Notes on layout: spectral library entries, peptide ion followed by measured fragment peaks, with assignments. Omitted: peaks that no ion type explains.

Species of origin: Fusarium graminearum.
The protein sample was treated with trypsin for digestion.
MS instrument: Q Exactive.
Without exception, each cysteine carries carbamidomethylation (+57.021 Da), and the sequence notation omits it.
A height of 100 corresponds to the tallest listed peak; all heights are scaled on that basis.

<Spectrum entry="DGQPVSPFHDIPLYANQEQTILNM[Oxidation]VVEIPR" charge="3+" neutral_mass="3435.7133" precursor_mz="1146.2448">
<mz>255.145 272.172 284.161 301.113 385.257 514.301 584.260 610.295 613.368 645.809 712.434 859.477 909.515 973.520 1022.607 1080.477 1086.599 1135.689 1165.559 1193.566 1199.689 1236.731 1300.740 1364.791 1403.694 1411.760 1428.782 1539.798 1557.836 1566.751 1637.806 1751.812 2008.943</mz>
<intensity>11 100 9 10 40 52 9 7 40 8 14 14 30 43 38 33 61 15 9 61 22 15 30 18 31 9 15 8 16 19 17 12 8</intensity>
<ann>"y(2)-NH3" "y(2)" "int. PVS" "b(3)" "y(3)" "y(4)" "b(6)" "int. PFHDI" "y(5)" "b(12)²⁺" "y(6)" "y(7)" "y(8)-CH4SO" "y(8)" "y(9)-CH4SO" "b(10)" "y(9)" "y(10)-CH4SO" "a(11)" "b(11)" "y(10)" "y(11)-CH4SO" "y(11)" "y(12)-CH4SO" "b(13)" "y(12)-NH3" "y(12)" "y(13)-H2O" "y(13)" "b(14)" "b(15)" "b(16)" "b(18)"</ann>
</Spectrum>
Match probability: 0.99

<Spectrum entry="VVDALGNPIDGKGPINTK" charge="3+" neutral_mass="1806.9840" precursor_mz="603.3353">
<mz>129.103 147.113 171.150 183.150 187.073 199.145 211.144 248.161 285.158 286.139 300.157 314.172 326.171 357.177 362.204 385.208 399.226 465.256 570.327 572.337 629.364 655.858 712.397 757.455 805.440 814.481 911.494 912.490 929.509 1042.592 1121.634 1139.646</mz>
<intensity>16 9 100 28 15 33 9 8 8 16 15 28 10 8 11 9 8 13 50 10 30 15 9 9 13 33 14 14 89 15 9 58</intensity>
<ann>"y(1)-H2O" "y(1)" "a(2)" "int. PI-CO" "int. DA" "b(2)" "int. PI" "y(2)" "int. LGN" "int. VDA" "int. DAL" "b(3)" "int. PID" "int. DALG" "y(3)" "b(4)" "y(8)-NH3²⁺" "y(9)²⁺" "y(11)²⁺" "y(5)" "y(6)" "y(13)²⁺" "y(14)²⁺" "y(7)" "y(16)²⁺" "y(8)" "y(9)-H2O" "y(9)-NH3" "y(9)" "y(10)" "y(11)-H2O" "y(11)"</ann>
</Spectrum>
Match probability: 0.99